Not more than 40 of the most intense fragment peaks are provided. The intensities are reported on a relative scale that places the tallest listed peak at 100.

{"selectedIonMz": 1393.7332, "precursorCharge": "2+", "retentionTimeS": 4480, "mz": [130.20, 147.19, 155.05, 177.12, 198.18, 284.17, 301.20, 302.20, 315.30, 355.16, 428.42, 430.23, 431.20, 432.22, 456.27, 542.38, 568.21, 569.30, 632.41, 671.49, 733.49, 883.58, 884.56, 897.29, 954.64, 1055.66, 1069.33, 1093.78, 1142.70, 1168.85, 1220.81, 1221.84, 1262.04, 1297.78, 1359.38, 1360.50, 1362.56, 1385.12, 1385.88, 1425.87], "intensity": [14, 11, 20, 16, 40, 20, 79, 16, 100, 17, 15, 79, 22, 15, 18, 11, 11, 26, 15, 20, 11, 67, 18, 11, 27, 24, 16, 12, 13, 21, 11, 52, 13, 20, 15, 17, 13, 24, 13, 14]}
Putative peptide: TYNASITLQQQLKELTAPDENIPAK, confident
Modified residues: none
Molecular formula: C122H200N32O42
Matched intensity: 46%
Backbone bonds with an ion: 13 of 24
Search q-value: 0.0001
Protein: DNA topoisomerase 1 (TOP1, P11387)
Taxon: Homo sapiens
Measured neutral mass: 2785.452 Da
Stretches of unproven order: T1-Y2, N3-I6, T7-L12, P18-D19, P23-A24
Marked peaks: [(315.30, "y3"), (883.58, "y8"), (954.64, "y9"), (1385.12, "precursor-H2O 2+"), (1055.66, "y10"), (1168.85, "y11"), (1297.78, "y12"), (671.49, "y6"), (884.56, "y8 M+1"), (1069.33, "y19 2+"), (632.41, "b6-H2O"), (428.42, "y4"), (130.20, "y1-NH3"), (1425.87, "y13"), (1262.04, "y23 2+"), (733.49, "b7-H2O"), (1220.81, "a11"), (542.38, "y5"), (147.19, "y1")]

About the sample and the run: The sample was prepared from Homo sapiens. Enzyme used for proteolysis: trypsin. Fragmentation: HCD; instrument: Orbitrap Fusion. The fragment scans are low resolution (about ±0.5 m/z).